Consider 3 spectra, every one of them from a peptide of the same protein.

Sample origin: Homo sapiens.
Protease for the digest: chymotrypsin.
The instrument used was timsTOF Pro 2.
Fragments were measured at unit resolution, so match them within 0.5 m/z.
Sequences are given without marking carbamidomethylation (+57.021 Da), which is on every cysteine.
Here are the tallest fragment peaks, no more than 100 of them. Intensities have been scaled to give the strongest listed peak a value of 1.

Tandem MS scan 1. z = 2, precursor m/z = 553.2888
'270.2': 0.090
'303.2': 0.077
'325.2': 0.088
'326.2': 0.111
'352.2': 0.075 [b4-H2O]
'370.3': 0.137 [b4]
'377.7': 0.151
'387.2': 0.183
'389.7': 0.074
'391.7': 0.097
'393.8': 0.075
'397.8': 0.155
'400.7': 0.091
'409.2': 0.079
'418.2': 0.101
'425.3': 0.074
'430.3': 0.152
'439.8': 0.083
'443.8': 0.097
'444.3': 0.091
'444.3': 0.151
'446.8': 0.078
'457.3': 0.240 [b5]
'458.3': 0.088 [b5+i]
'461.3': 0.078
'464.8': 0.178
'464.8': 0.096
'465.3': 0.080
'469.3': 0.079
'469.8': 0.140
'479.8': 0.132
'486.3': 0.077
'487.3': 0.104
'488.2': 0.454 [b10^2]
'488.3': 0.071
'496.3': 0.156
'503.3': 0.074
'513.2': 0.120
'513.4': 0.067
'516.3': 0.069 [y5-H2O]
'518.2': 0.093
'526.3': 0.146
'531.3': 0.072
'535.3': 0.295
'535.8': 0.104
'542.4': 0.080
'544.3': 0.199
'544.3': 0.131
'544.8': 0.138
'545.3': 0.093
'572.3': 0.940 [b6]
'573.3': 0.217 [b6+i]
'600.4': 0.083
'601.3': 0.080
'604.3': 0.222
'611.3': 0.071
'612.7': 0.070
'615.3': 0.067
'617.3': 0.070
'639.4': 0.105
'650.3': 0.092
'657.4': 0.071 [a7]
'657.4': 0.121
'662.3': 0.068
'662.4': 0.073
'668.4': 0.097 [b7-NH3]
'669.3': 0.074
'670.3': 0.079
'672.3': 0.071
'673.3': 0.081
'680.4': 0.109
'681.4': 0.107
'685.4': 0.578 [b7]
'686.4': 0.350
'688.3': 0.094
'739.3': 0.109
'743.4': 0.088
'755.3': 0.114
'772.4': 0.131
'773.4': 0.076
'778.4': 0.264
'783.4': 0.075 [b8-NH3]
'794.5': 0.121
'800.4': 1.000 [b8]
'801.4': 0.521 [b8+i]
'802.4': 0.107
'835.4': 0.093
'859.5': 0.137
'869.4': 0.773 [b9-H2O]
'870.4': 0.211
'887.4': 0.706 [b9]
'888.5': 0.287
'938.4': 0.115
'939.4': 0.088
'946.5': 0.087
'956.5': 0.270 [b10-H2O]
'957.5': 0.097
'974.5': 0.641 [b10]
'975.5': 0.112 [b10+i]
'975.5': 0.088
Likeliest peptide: KALGSDLDSSL, probability 99%

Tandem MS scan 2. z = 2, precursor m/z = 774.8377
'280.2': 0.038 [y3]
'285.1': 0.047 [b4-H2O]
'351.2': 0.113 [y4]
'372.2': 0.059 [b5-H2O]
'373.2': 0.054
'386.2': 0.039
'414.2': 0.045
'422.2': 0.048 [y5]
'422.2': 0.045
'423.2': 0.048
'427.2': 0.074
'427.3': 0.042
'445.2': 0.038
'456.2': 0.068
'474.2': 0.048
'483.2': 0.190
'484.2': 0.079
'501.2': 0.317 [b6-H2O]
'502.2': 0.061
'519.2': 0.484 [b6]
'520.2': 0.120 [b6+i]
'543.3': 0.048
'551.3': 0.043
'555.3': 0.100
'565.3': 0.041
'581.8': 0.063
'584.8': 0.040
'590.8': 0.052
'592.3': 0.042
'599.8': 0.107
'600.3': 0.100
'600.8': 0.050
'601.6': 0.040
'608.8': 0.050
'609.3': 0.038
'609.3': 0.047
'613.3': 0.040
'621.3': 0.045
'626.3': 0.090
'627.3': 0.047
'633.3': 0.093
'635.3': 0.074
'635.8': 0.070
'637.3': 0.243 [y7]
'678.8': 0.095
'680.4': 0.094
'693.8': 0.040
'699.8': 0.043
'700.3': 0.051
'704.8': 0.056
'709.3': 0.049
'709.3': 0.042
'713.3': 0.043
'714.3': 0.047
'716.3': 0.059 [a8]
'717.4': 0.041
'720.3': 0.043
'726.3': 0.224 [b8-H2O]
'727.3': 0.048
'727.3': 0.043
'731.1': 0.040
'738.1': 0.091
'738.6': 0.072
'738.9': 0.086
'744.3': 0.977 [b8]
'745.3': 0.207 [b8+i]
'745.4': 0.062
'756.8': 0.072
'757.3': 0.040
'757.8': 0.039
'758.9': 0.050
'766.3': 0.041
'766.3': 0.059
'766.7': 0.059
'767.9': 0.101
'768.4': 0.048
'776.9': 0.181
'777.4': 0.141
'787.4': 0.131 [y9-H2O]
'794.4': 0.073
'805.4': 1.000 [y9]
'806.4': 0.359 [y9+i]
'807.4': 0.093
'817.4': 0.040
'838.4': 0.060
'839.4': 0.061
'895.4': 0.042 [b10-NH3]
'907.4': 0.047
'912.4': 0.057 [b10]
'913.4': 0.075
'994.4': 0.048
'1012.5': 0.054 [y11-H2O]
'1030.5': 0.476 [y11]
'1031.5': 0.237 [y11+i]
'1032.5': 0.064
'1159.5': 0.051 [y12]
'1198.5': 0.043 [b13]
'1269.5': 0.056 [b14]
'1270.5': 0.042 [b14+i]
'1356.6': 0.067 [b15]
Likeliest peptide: GSSASEPQPASQAASSS, probability 99%

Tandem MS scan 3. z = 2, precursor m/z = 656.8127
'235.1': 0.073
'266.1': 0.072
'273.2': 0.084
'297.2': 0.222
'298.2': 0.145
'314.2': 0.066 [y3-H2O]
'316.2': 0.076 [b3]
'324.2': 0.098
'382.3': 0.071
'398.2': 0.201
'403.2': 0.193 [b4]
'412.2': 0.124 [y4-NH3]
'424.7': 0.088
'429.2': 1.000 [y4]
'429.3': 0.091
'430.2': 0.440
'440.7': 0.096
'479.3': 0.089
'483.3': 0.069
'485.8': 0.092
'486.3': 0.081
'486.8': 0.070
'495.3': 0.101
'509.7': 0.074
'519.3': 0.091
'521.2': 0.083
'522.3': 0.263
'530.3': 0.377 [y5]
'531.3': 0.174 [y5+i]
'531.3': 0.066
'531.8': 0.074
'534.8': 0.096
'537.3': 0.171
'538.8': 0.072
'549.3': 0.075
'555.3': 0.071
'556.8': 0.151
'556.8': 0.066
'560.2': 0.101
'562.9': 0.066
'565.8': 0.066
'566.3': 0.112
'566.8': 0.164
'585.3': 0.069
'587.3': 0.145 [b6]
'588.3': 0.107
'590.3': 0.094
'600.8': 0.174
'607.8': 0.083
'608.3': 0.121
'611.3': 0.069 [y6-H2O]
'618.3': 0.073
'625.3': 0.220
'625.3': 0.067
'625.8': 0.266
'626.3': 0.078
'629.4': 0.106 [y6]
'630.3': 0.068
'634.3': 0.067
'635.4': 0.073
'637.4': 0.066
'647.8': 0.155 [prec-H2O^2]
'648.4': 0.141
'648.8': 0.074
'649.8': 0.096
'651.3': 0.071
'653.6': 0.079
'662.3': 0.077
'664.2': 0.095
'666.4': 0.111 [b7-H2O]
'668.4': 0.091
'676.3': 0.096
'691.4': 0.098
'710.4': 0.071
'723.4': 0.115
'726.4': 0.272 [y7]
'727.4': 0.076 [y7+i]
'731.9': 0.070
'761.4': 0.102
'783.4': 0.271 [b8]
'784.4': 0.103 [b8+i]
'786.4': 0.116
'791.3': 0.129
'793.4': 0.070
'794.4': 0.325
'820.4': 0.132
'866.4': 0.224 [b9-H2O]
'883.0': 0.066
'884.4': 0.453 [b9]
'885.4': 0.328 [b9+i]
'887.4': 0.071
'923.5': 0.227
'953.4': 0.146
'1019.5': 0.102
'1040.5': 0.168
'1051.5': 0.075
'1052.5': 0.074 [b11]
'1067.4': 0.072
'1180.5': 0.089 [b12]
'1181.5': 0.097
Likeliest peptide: M[+15.9949]APSPSPVTPAQN, probability 99%

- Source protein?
  Clathrin coat assembly protein AP180 (SNAP91, O60641).

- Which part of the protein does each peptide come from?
  GSSASEPQPASQAASSS (647-663), MAPSPSPVTPAQN (678-690), KALGSDLDSSL (751-761).

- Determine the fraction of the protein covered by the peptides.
  41 of 907 residues; coverage 5%.